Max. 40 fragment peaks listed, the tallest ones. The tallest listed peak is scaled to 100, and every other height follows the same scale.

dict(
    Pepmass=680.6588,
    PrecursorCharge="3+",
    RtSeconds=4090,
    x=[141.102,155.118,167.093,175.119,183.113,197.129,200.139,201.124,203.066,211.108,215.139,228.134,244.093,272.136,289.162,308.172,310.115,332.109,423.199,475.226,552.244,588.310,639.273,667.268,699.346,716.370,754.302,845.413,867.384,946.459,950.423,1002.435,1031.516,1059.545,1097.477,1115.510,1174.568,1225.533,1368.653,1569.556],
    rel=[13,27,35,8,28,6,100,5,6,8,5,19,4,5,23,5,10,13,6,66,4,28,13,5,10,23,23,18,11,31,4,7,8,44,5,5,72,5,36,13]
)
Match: NLSDEIH(cam)DLTEQLGEGGR
Confidence: highly likely
Monoisotopic mass: 2038.9556 Da; Precursor error: -0.5 ppm; Matched intensity: 77%; Cleavages seen: 11 of 17; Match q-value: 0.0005; Neutral mass: 2038.955 Da
Assigned peaks: 200.139 (a2+) | 1174.568 (y11+) | 475.226 (y5+) | 1059.545 (y10+) | 1368.653 (y12+) | 946.459 (y9+) | 183.113 (internal LS-H2O) | 588.310 (y6+) | 716.370 (y7+) | 289.162 (y3+) | 228.134 (b2+) | 845.413 (y8+) | 332.109 (internal SDE) | 310.115 (internal H(cam)D) | 699.346 (y7-NH3+) | 175.119 (y1+) | 211.108 (b2-NH3+) | 203.066 (internal SD) | 423.199 (internal IH(cam)D) | 197.129 (internal LT-H2O) | 201.124 (internal LS) | 215.139 (internal LT) | 308.172 (internal IH(cam)) | 272.136 (y3-NH3+) | 244.093 (internal GEG) | 552.244 (internal DEIH(cam))

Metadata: The sample comes from Schistosoma mansoni. Conditions of this sample: material: esophageal fragment; time: adult, 45 days after mouse infection. Cleavage enzyme: trypsin.